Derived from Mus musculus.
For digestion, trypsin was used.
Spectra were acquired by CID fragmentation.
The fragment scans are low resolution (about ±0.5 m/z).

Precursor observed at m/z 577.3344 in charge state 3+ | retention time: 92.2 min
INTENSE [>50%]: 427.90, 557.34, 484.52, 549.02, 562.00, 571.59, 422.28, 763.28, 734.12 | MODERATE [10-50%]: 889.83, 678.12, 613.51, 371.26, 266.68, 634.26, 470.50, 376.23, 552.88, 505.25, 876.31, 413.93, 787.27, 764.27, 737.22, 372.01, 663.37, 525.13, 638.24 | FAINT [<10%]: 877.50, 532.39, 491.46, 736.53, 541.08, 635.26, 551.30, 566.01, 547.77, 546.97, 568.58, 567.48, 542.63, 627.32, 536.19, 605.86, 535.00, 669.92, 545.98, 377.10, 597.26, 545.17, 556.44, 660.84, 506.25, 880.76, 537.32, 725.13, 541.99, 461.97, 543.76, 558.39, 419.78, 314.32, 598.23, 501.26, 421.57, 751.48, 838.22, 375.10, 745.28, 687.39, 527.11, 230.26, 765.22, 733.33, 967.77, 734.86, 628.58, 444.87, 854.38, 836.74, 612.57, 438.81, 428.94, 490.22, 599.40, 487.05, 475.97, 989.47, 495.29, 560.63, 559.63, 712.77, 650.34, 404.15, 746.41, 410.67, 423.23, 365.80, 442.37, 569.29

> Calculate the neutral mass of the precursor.
1728.981 Da, found by subtracting 1.00728 from the m/z and multiplying the difference by 3.

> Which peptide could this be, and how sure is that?
(+229.16)-FLHNLIEEEK(+229.16) [confident]

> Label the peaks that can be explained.
371.26: b4(2+), 376.23: y1, 427.90: b5(2+), 484.52: b6(2+), 490.22: b2, 505.25: y2, 506.25: y2 13C, 549.02: b7(2+), 571.59: precursor-18(3+), 613.51: b8(2+), 627.32: b3, 634.26: y3, 635.26: y3 13C, 678.12: b9(2+), 745.28: y4-18, 763.28: y4, 764.27: y4 13C, 854.38: b5, 876.31: y5, 877.50: y5 13C, 989.47: y6

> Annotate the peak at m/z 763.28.
The identity of the m/z 763.28 peak is y4: the last 4 residues (EEEK), charge 1+.

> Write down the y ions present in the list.
y1, y2, y3, y4, y5 and y6.